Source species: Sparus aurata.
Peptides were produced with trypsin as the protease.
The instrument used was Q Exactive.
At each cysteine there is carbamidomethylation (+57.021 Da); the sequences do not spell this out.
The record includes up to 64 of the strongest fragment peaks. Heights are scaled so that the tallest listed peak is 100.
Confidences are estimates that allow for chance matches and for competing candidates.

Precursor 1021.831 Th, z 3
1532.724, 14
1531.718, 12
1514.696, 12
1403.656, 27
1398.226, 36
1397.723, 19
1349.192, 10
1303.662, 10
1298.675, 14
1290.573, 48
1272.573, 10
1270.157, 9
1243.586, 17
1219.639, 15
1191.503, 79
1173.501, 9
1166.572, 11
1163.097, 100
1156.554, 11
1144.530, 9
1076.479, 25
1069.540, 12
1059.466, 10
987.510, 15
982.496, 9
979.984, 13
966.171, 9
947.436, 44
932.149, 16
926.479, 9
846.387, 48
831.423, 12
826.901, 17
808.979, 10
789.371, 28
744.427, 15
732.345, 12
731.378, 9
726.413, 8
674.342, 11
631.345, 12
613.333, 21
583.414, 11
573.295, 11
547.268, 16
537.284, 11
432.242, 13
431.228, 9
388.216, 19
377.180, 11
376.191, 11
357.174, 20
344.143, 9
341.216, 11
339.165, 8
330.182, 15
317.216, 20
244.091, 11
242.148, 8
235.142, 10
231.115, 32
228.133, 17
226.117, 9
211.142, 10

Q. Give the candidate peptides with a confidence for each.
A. MVVTSLLNETGCQVQLVDETGGGQDDLGK
Certainty: good, 90%

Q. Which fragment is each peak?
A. {"y3": 317.216, "y4": 432.242, "y5": 547.268, "y7": 732.345, "y8": 789.371, "y9": 846.387, "y10": 947.436, "y11": 1076.479, "y12": 1191.503, "y13": 1290.573, "y14": 1403.656, "y15": 1531.718, "b2": 231.115, "b3": 330.182, "b4": 431.228, "b6": 631.345, "b7": 744.427, "b9": 987.510, "b14": 1532.724, "y12-H2O": 1173.501, "y13-H2O": 1272.573, "y15-NH3": 1514.696, "b6-H2O": 613.333, "b7-H2O": 726.413, "int LN": 228.133, "int QL": 242.148, "int NE": 244.091, "int LNE-H2O": 339.165, "int LLN": 341.216, "int VDE": 344.143, "int LNE": 357.174}

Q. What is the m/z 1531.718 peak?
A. Ion: y15. m/z: 1531.718. Corresponds to the last 15 residues (QLVDETGGGQDDLGK), charge 1+.

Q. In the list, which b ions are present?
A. b2, b3, b4, b6, b7, b9 and b14.

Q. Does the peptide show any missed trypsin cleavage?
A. Zero.

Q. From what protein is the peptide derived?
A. Poly [ADP-ribose] polymerase (parp14rs1, A0A671W0L9), residues 775 to 803.